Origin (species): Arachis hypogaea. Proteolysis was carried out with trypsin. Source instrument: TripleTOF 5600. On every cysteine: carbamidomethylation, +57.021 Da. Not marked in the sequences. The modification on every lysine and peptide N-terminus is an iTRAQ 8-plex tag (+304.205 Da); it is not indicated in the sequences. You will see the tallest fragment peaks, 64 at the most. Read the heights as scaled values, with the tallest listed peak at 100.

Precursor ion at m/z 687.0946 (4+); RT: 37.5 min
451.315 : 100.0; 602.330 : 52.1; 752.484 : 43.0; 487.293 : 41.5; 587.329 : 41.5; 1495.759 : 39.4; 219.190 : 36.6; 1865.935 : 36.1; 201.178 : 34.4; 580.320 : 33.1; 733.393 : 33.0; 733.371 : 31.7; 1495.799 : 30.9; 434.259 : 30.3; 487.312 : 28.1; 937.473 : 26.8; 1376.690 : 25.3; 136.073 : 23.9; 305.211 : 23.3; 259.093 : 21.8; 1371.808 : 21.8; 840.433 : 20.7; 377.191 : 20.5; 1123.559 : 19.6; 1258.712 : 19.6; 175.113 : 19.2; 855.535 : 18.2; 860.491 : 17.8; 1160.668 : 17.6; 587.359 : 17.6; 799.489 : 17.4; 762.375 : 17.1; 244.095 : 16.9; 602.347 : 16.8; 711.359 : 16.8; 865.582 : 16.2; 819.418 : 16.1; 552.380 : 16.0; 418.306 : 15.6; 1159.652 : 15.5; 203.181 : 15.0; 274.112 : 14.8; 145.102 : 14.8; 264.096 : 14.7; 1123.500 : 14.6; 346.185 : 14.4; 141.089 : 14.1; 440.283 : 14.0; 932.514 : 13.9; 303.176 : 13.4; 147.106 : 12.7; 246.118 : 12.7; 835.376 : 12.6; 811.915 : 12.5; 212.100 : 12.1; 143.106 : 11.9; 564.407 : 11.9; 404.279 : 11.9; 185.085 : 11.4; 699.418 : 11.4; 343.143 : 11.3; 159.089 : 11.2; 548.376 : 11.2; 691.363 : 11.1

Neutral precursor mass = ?
Result 2744.349 Da; calc: (m/z − 1.00728) × 4.

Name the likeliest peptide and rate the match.
EYGGPNSRPNFVGEGFMDALQR (99%)

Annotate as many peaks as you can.
GEG internal = 244.095, y2 = 303.176, b1 = 434.259, y4 = 487.293, y5 = 602.330, b4 = 711.359, y6 = 733.371, b11²⁺ = 762.375, b12²⁺ = 811.915, b13²⁺ = 840.433, y8 = 937.473, y10 = 1123.500, b10 = 1376.690, b15 = 1865.935

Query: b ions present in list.
b1, b4, b10, b11, b12, b13 and b15.